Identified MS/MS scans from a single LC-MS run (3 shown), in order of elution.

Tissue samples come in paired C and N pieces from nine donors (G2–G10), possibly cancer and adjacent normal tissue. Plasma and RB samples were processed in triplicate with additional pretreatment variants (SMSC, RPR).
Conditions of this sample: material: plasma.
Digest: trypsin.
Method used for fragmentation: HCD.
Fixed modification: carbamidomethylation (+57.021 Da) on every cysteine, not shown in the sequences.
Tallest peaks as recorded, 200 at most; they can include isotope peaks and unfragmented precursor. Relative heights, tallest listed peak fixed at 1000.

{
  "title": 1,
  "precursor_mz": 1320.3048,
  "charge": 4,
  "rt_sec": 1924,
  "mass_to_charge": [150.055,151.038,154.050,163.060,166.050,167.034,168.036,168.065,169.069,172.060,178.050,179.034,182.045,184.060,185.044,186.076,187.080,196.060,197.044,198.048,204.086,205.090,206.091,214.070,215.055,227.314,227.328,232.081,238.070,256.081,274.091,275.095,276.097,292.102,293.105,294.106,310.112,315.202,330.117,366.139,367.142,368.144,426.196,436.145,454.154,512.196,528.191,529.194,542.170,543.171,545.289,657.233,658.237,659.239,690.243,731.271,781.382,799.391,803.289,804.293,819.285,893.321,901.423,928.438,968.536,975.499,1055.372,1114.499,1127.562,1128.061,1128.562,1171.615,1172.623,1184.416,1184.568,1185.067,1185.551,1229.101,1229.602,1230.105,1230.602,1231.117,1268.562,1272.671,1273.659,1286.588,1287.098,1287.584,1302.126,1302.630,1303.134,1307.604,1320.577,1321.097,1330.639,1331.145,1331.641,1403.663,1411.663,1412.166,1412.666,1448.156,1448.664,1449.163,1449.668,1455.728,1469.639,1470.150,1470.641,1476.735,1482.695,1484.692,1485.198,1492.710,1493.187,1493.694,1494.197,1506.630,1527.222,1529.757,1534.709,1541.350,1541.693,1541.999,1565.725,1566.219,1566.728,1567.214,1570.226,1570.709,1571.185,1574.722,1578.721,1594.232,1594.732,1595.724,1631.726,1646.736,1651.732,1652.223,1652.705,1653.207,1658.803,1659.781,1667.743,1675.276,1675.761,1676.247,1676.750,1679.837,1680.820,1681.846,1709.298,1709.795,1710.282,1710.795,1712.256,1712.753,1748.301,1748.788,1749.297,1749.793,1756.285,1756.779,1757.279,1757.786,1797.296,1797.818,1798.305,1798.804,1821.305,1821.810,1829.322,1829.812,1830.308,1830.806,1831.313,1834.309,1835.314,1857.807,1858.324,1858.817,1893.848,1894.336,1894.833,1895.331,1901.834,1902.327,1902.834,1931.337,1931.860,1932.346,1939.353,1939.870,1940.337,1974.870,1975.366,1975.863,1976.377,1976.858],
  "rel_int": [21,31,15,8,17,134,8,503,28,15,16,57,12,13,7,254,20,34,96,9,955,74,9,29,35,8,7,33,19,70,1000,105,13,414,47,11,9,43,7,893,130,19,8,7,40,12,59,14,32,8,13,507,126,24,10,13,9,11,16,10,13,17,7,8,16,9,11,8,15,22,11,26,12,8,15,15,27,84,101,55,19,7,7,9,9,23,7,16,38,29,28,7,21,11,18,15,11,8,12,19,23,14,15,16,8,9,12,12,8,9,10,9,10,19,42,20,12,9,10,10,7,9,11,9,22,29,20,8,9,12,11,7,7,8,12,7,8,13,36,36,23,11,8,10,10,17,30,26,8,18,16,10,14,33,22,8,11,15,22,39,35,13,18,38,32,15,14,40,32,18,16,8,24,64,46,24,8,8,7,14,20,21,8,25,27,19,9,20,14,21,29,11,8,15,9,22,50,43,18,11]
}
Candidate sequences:
1. ADGTVNQIEGEATPVNLTEPAK, glycosylated (about 3024 Da of glycan, composition uncertain) (90%)
Identified fragments: oxonium HexNAc-2H2O (168.065); oxonium HexNAc-2H2O iso1 (169.069); oxonium HexNAc-H2O (186.076); oxonium HexNAc-H2O iso1 (187.080); oxonium HexNAc (204.086); oxonium HexNAc iso1 (205.090); oxonium HexNAc iso2 (206.091); oxonium NeuAc-H2O (274.091); oxonium NeuAc-H2O iso1 (275.095); oxonium NeuAc-H2O iso2 (276.097); oxonium NeuAc (292.102); oxonium NeuAc iso1 (293.105); oxonium NeuAc iso2 (294.106); y3 (315.202); oxonium HexHexNAc (366.139); oxonium HexHexNAc iso1 (367.142); oxonium HexHexNAc iso2 (368.144); oxonium HexHexNAcFuc (512.196); oxonium Hex2HexNAc (528.191); oxonium Hex2HexNAc iso1 (529.194); y5 (545.289); oxonium HexHexNAcNeuAc (657.233); oxonium HexHexNAcNeuAc iso1 (658.237); oxonium HexHexNAcNeuAc iso2 (659.239); b8 (799.391); y9 (968.536); Y0^2 (1127.562); Y0^2 iso1 (1128.061); Y0^2 iso2 (1128.562); b12 (1185.551); Y1^2 (1229.101); Y1^2 iso1 (1229.602); Y1^2 iso2 (1230.105); Y1^2 iso3 (1230.602); b13 (1286.588); b13 iso1 (1287.584); Y1+Fuc^2 (1302.126); Y1+Fuc^2 iso1 (1302.630); Y1+Fuc^2 iso2 (1303.134); Y2^2 (1330.639); Y2^2 iso1 (1331.145); Y2^2 iso2 (1331.641); Y3^2 (1411.663); Y3^2 iso1 (1412.166); Y3^2 iso2 (1412.666); b15 (1482.695); Y4^2 (1492.710); y16-NH3 (1679.837)

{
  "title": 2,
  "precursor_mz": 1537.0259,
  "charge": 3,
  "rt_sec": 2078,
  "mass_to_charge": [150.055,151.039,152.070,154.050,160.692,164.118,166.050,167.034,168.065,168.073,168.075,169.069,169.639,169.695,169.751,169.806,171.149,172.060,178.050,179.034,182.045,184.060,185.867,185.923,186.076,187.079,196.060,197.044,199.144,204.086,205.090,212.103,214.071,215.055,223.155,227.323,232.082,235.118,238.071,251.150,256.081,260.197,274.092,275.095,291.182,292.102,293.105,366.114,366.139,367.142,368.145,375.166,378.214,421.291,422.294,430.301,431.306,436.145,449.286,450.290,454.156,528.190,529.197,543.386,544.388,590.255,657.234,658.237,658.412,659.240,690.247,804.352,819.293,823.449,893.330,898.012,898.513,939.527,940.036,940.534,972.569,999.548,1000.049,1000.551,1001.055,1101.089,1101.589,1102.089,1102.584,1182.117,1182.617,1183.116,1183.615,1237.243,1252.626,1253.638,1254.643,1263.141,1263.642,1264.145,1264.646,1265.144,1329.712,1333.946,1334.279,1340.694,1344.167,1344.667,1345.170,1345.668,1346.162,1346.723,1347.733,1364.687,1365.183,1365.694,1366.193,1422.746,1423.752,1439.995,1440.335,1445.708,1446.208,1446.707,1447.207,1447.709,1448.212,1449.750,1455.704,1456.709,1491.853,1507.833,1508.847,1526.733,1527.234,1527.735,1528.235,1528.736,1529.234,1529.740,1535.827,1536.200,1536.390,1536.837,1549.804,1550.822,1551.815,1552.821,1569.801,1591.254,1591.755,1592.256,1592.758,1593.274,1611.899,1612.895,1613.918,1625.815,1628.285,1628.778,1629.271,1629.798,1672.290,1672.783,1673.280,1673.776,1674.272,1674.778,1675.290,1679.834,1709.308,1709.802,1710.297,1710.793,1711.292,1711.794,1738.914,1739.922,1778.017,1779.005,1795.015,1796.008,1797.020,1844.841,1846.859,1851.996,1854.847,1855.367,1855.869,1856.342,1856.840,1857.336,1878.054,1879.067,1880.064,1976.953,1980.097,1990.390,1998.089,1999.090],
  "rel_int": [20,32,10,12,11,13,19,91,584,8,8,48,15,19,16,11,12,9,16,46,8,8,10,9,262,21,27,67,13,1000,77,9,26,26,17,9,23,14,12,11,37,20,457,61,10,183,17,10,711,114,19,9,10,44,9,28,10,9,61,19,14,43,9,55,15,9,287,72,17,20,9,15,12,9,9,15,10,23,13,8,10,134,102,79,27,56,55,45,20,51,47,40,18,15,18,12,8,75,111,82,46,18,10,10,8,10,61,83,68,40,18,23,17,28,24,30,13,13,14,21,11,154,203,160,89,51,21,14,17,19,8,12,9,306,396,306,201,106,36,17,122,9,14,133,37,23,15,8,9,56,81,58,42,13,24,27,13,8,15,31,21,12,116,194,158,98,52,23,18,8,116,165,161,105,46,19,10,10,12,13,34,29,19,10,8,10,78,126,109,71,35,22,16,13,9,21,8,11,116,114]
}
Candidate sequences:
1. VVLHPNYSQVDIGLIK plus an N-glycan near 2814 Da; its composition is open (90%)
Identified fragments: oxonium HexNAc-2H2O (168.065); oxonium HexNAc-2H2O iso1 (169.069); a2 (171.149); oxonium HexNAc-H2O (186.076); oxonium HexNAc-H2O iso1 (187.079); b2 (199.144); oxonium HexNAc (204.086); oxonium HexNAc iso1 (205.090); PN internal (212.103); LH-CO internal (223.155); HP internal (235.118); LH internal (251.150); y2 (260.197); oxonium NeuAc-H2O (274.092); oxonium NeuAc-H2O iso1 (275.095); oxonium NeuAc (292.102); oxonium NeuAc iso1 (293.105); oxonium HexHexNAc (366.139); oxonium HexHexNAc iso1 (367.142); oxonium HexHexNAc iso2 (368.145); PNY internal (375.166); a4 (421.291); a4 iso1 (422.294); y4 (430.301); y4 iso1 (431.306); b4 (449.286); b4 iso1 (450.290); oxonium Hex2HexNAc (528.190); oxonium Hex2HexNAc iso1 (529.197); y5 (543.386); y5 iso1 (544.388); PNYSQ internal (590.255); oxonium HexHexNAcNeuAc (657.234); oxonium HexHexNAcNeuAc iso1 (658.237); y6 (658.412); oxonium HexHexNAcNeuAc iso2 (659.240); Y0^2 (898.012); Y0^2 iso1 (898.513); y9 (972.569); Y1^2 (999.548); Y1^2 iso1 (1000.049); Y1^2 iso2 (1000.551); Y1^2 iso3 (1001.055); Y2^2 (1101.089); Y2^2 iso1 (1101.589); Y2^2 iso2 (1102.089); Y2^2 iso3 (1102.584); Y3^2 (1182.117); Y3^2 iso1 (1182.617); Y3^2 iso2 (1183.116); Y3^2 iso3 (1183.615); b11 (1252.626); b11 iso1 (1253.638); b11 iso2 (1254.643); Y4^2 (1263.141); Y4^2 iso1 (1263.642); Y4^2 iso2 (1264.145); Y4^2 iso3 (1264.646); Y5^2 (1344.167); Y5^2 iso1 (1344.667); Y5^2 iso2 (1345.170); Y5^2 iso3 (1345.668); y12 (1346.723); y12 iso1 (1347.733); b13 (1422.746); b13 iso1 (1423.752); Y0 (1795.015); Y0 iso1 (1796.008); Y0 iso2 (1797.020); Y1 (1998.089); Y1 iso1 (1999.090)

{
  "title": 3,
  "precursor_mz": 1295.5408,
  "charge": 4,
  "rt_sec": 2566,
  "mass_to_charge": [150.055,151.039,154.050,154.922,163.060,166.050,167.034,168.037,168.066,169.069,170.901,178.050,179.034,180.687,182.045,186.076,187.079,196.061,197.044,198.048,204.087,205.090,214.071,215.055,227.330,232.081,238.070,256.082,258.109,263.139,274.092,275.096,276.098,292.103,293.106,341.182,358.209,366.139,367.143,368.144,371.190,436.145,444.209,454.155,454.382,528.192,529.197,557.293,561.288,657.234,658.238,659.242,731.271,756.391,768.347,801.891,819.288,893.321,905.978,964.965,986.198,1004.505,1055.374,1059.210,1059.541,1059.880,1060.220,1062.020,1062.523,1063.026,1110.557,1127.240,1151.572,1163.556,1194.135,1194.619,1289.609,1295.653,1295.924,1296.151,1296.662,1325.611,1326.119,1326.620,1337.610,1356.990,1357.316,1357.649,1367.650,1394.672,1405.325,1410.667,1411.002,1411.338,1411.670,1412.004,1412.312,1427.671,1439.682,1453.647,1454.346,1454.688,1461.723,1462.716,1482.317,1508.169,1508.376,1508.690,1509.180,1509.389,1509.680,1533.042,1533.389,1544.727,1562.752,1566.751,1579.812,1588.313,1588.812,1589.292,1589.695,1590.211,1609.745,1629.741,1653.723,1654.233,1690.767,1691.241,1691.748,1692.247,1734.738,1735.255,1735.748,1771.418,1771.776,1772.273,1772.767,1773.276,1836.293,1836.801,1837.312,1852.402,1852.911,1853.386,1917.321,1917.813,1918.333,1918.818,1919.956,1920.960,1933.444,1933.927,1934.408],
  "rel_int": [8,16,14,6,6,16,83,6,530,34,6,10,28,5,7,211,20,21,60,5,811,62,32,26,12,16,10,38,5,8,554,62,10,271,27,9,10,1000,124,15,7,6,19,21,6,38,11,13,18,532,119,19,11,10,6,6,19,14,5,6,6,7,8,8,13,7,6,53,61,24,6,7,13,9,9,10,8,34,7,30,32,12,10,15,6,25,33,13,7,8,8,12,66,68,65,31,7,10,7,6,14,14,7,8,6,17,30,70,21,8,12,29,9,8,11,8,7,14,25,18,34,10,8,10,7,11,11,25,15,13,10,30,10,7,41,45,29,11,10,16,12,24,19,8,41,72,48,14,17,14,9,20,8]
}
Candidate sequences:
1. SVQEIQATFFYFTPNK with an N-glycan of about 3259 Da, composition not settled (90%)
Identified fragments: oxonium HexNAc-2H2O (168.066); oxonium HexNAc-2H2O iso1 (169.069); oxonium HexNAc-H2O (186.076); oxonium HexNAc-H2O iso1 (187.079); oxonium HexNAc (204.087); oxonium HexNAc iso1 (205.090); QE internal (258.109); oxonium NeuAc-H2O (274.092); oxonium NeuAc-H2O iso1 (275.096); oxonium NeuAc-H2O iso2 (276.098); oxonium NeuAc (292.103); oxonium NeuAc iso1 (293.106); y3 (358.209); oxonium HexHexNAc (366.139); oxonium HexHexNAc iso1 (367.143); oxonium HexHexNAc iso2 (368.144); QEI internal (371.190); b4 (444.209); oxonium Hex2HexNAc (528.192); oxonium Hex2HexNAc iso1 (529.197); b5 (557.293); oxonium HexHexNAcNeuAc (657.234); oxonium HexHexNAcNeuAc iso1 (658.238); oxonium HexHexNAcNeuAc iso2 (659.242); b7 (756.391); Y1^2 (1062.020); Y1^2 iso1 (1062.523); Y1^2 iso2 (1063.026); b10 (1151.572); Y4^2 (1325.611); Y4^2 iso1 (1326.119); Y4^2 iso2 (1326.620); b13 (1562.752); Y0 (1919.956); Y0 iso1 (1920.960)